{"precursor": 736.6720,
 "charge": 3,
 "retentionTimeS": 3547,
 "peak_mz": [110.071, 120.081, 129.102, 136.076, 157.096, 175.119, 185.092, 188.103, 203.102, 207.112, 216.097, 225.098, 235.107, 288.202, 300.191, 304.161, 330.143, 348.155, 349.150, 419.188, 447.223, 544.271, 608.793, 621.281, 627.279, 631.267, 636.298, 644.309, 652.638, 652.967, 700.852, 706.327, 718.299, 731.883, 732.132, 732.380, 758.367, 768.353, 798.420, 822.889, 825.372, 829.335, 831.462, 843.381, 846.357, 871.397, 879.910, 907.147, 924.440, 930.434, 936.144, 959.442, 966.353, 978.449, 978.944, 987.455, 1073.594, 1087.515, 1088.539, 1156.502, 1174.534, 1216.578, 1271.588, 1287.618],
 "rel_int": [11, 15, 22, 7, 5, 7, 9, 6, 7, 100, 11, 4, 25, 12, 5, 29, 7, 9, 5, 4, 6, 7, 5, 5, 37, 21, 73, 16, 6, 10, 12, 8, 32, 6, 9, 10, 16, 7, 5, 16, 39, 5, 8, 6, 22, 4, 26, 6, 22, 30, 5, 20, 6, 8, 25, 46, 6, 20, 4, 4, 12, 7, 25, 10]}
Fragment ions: [(175.12, "y_1"), (304.16, "y_2"), (419.19, "y_3"), (631.27, "y_5"), (718.30, "y_6"), (846.36, "y_7"), (959.44, "y_8"), (544.27, "y_9 2+"), (1216.58, "y_10"), (608.79, "y_10 2+"), (1287.62, "y_11"), (644.31, "y_11 2+"), (700.85, "y_12 2+"), (758.37, "y_13 2+"), (822.89, "y_14 2+"), (879.91, "y_15 2+"), (930.43, "y_16 2+"), (987.46, "y_17 2+"), (235.11, "b_2"), (349.15, "b_3"), (829.34, "y_7-NH3"), (871.40, "y_15-NH3 2+"), (978.45, "y_17-H2O 2+"), (978.94, "y_17-NH3 2+"), (207.11, "a_2"), (157.10, "int. SP-CO"), (185.09, "int. SP"), (188.10, "int. NT-CO"), (216.10, "int. NT"), (330.14, "int. NTN"), (120.08, "imm(F)")]
Interpretation: SFNTNEDIAEKLQSPDDER
Certainty: almost certain, 99%
Not ruled out: none found
Modifications: none | Chemical formula: C91H142N26O38 | Specificity: one end was not made by the enzyme | Order not fixed by the main ion series: S1-F2, P15-D16

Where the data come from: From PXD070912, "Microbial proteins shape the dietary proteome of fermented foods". The protein sample was treated with trypsin for digestion. Peptides were fragmented with HCD and the spectra were recorded on Orbitrap Exploris 480.